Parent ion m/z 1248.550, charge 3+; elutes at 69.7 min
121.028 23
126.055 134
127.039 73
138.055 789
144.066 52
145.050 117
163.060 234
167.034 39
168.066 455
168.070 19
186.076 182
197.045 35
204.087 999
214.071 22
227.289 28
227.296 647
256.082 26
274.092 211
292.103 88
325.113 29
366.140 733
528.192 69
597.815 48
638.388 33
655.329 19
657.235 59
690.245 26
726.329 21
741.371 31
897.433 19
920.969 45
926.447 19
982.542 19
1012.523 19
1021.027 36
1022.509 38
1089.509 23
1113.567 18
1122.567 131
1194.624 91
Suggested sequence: LSPINISLNYSLDESTFK carrying about 1703 Da of N-glycan of unsettled composition (90%)
Peak annotations:
138.055	HexNAc fragment
144.066	HexNAc fragment
168.066	HexNAc-2H2O
186.076	HexNAc-H2O
204.087	HexNAc
366.140	HexHexNAc
528.192	Hex2HexNAc
638.388	b6
726.329	y6
920.969	y16++
926.447	y8
1021.027	Y0++
1089.509	y9
1122.567	Y1++

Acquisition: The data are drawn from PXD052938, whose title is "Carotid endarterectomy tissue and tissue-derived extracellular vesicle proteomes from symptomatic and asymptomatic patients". Source organism: Homo sapiens. The peptides result from digestion with trypsin. Fragmentation: HCD; instrument: Orbitrap Exploris 480.